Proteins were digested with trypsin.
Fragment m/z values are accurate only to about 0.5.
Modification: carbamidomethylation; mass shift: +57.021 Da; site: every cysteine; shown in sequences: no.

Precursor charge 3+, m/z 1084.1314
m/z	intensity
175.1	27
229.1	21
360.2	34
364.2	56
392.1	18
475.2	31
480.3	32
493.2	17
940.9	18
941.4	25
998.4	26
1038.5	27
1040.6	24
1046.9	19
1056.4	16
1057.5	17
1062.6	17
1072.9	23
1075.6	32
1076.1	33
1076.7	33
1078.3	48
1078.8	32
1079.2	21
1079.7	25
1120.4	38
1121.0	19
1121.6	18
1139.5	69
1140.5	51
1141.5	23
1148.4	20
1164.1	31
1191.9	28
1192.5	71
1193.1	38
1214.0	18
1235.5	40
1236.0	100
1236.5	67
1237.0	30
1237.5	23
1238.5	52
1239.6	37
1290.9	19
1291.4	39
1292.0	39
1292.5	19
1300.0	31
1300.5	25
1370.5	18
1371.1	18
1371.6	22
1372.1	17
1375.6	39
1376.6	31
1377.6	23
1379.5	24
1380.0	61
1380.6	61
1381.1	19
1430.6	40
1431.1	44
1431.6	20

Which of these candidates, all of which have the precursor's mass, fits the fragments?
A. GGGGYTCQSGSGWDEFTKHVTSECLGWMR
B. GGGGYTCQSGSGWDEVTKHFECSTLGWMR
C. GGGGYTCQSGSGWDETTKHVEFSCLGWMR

A; GGGGYTCQSGSGWDEFTKHVTSECLGWMR.

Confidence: 0.99
Peak labels: 175.1 is y1; 1038.5 is y8; 1139.5 is y9; 1238.5 is y10; 1375.6 is y11; 941.4 is y15^2+; 1120.4 is y18^2+; 1192.5 is y20^2+; 1236.0 is y21^2+; 1300.0 is y22^2+; 1379.5 is y23^2+; 1430.6 is y24^2+; 229.1 is b4; 392.1 is b5; 493.2 is b6; 1370.5 is b14; 1056.4 is b20^2+; 1380.6 is b26^2+; 475.2 is b6-H2O or y3-NH3; 1078.3 is precursor-H2O^3+; 1140.5 is y9 13C; 1239.6 is y10 13C; 1376.6 is y11 13C